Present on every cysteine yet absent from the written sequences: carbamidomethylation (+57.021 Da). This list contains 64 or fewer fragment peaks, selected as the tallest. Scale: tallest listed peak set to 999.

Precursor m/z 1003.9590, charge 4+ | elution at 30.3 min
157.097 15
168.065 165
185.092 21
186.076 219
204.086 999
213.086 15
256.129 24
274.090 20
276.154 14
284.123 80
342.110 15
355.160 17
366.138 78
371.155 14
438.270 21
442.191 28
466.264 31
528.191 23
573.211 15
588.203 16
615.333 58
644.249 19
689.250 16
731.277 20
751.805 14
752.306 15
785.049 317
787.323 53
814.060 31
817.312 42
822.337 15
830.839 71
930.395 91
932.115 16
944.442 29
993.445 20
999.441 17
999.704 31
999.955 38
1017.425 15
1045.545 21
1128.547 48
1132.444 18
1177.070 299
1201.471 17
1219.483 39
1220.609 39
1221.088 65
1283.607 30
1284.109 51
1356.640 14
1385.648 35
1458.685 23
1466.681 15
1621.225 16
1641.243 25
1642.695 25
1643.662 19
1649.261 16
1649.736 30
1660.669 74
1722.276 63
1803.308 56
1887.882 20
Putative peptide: DPSCQTQISDSPADASPPTGLPDAEDSEVSSQKPIEEK (probable, 90%)
Modifications: only the fixed ones
Precursor mass error: +1.3 ppm
Backbone bonds with an ion: 15 of 37
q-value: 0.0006
Precursor neutral mass: 4011.807 Da
Peak labels:
157.097 15 unknown
168.065 165 unknown
185.092 21 a2
186.076 219 unknown
204.086 999 unknown
213.086 15 b2
256.129 24 internal-SPA
274.090 20 unknown
276.154 14 y2
284.123 80 internal-PAD
342.110 15 unknown
355.160 17 internal-PADA
366.138 78 unknown
371.155 14 internal-DSPA
438.270 21 unknown
442.191 28 internal-PADAS
466.264 31 internal-PPTGL
528.191 23 internal-PDAED
573.211 15 unknown
588.203 16 b5
615.333 58 y5
644.249 19 unknown
689.250 16 b6
731.277 20 unknown
751.805 14 unknown
752.306 15 unknown
785.049 317 y22(3+)
787.323 53 unknown
814.060 31 y23(3+)
817.312 42 b7
822.337 15 unknown
830.839 71 unknown
930.395 91 b8
932.115 16 y27(3+)
944.442 29 y17(2+)
993.445 20 unknown
999.441 17 parent-H2O(4+)
999.704 31 parent-NH3(4+)
999.955 38 parent-NH3(4+) isotope
1017.425 15 b9
1045.545 21 y9
1128.547 48 y21(2+)
1132.444 18 b10
1177.070 299 y22(2+)
1201.471 17 b11-H2O
1219.483 39 b11
1220.609 39 unknown
1221.088 65 unknown
1283.607 30 unknown
1284.109 51 unknown
1356.640 14 unknown
1385.648 35 unknown
1458.685 23 y13-NH3
1466.681 15 unknown
1621.225 16 unknown
1641.243 25 unknown
1642.695 25 unknown
1643.662 19 b16-NH3
1649.261 16 unknown
1649.736 30 unknown
1660.669 74 b16
1722.276 63 unknown
1803.308 56 unknown
1887.882 20 y17

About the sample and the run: Digestion of the proteins employed trypsin. Ion dissociation was performed by HCD.